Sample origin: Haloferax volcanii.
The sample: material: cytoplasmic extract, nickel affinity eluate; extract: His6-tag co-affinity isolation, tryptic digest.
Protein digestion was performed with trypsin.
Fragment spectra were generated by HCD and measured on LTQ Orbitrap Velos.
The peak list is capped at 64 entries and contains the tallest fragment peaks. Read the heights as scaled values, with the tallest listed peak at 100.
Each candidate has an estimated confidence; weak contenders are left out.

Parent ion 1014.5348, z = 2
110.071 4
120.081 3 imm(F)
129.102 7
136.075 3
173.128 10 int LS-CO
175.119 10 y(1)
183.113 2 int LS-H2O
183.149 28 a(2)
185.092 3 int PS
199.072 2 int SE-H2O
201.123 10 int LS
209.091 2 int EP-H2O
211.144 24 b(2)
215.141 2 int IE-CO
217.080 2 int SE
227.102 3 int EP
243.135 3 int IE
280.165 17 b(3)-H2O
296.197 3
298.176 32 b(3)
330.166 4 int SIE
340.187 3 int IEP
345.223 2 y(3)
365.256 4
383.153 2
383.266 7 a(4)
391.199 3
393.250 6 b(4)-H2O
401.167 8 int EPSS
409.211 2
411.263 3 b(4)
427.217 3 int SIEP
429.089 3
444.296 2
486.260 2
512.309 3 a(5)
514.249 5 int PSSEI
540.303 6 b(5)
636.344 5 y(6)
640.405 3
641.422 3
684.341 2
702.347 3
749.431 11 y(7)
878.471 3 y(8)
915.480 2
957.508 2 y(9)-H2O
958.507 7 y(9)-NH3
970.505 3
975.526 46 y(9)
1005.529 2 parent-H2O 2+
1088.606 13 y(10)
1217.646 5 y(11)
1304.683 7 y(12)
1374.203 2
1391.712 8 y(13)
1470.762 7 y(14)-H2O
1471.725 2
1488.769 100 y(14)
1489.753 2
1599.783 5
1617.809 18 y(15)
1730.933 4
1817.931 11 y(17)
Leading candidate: PLSIEPSSEIPELGSFAVR - very high, 99%
Calculated mass: 2027.0575 Da; Mass error: -1.2 ppm; Backbone bonds with an ion: 14 of 18; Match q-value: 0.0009; Precursor neutral mass: 2027.055 Da; Order not shown by the fragments: P1-L2, G14-F16, A17-V18